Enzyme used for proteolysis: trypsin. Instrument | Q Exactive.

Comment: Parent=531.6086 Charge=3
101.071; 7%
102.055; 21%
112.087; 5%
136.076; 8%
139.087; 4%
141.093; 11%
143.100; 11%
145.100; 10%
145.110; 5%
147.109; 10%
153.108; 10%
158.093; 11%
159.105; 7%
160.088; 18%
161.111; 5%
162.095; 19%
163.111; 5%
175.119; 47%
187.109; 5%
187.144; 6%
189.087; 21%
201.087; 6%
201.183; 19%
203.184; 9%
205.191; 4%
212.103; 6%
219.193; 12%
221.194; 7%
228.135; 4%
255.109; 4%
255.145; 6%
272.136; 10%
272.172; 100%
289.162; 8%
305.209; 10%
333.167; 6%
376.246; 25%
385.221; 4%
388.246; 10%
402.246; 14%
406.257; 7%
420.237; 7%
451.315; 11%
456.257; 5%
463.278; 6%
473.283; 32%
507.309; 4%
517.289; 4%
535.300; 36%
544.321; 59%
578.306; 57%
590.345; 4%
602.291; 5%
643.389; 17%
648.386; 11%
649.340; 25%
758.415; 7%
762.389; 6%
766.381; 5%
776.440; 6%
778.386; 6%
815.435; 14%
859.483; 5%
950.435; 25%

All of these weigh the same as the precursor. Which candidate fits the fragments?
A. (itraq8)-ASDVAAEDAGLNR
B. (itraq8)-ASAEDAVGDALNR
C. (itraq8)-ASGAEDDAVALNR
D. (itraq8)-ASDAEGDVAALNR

The peptide is (itraq8)-ASDAEGDVAALNR (D). The number of matched b and y ions is 6 for A, 8 for B, 9 for C and 14 for D.

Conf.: confident, 99%
Peak identities:
175.119	y1
289.162	y2
402.246	y3
473.283	y4
544.321	y5
643.389	y6
758.415	y7
815.435	y8
376.246	b1
463.278	b2
578.306	b3
649.340	b4
778.386	b5
950.435	b7
158.093	y1-NH3
272.136	y2-NH3
385.221	y3-NH3
456.257	y4-NH3
201.087	internal-AE
228.135	internal-LN
102.055	imm. E
112.087	imm. R-NH3